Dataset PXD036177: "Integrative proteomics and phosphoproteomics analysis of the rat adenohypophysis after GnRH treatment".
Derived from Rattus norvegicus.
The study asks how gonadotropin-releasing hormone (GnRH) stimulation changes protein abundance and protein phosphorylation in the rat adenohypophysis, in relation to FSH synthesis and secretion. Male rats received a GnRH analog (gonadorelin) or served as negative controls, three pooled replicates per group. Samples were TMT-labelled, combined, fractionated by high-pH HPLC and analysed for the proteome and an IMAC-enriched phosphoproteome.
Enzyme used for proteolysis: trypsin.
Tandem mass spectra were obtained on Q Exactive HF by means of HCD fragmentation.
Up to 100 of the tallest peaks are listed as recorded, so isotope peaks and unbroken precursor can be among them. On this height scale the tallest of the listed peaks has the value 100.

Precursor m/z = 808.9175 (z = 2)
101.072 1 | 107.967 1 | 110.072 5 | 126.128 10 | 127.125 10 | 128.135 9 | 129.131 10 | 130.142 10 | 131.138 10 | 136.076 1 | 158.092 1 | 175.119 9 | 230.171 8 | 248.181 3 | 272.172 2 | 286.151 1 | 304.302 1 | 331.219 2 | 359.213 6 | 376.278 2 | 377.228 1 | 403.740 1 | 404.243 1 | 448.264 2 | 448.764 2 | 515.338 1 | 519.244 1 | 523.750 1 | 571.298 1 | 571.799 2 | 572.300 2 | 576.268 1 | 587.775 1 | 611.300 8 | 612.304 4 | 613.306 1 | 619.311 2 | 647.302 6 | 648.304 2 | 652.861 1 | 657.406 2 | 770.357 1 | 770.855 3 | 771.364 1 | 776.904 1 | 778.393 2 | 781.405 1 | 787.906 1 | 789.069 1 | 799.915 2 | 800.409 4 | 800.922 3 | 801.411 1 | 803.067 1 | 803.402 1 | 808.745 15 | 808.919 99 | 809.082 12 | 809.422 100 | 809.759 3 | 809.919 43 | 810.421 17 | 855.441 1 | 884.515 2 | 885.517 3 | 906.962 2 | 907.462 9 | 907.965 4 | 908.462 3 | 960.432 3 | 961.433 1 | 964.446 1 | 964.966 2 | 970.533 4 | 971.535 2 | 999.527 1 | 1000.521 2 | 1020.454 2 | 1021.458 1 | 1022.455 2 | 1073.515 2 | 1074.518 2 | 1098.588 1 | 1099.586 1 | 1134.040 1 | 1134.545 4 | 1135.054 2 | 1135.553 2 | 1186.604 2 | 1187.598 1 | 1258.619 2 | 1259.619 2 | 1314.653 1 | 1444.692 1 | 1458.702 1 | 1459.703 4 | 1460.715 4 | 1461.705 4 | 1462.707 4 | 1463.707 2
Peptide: [TMT6plex]-EC[Carbamidomethyl]GAPSELLQQR (confidence 0.99)
Modified residues: a TMT 6/10/11-plex tag on the N-terminus and carbamidomethylation on C2; Monoisotopic mass: 1615.8191 Da; Intensity explained: 71%; Bonds covered: 9 of 11; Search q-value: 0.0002; Observed mass: 1615.820 Da; Residues whose order the peaks leave open: P5-E7
Explained peaks:
- 101.07: imm. Q
- 126.13: tag reporter
- 127.13: tag reporter
- 128.14: tag reporter
- 129.13: tag reporter
- 130.14: tag reporter
- 131.14: tag reporter
- 158.09: y1-NH3
- 175.12: y1
- 230.17: intact tag
- 286.15: y2-NH3
- 331.22: a1
- 359.21: b1
- 519.24: b2
- 576.27: b3
- 619.31: a4
- 647.30: b4
- 648.30: b4 isotope
- 657.41: y5
- 799.92: precursor-H2O^2
- 800.41: precursor-NH3^2
- 808.92: precursor^2
- 809.42: precursor^2 isotope
- 809.92: precursor^2 2nd isotope
- 810.42: precursor^2 3rd isotope
- 960.43: b7
- 961.43: b7 isotope
- 970.53: y8
- 971.54: y8 isotope
- 1073.52: b8
- 1074.52: b8 isotope
- 1098.59: y10
- 1099.59: y10 isotope
- 1186.60: b9
- 1187.60: b9 isotope
- 1258.62: y11
- 1259.62: y11 isotope
- 1314.65: b10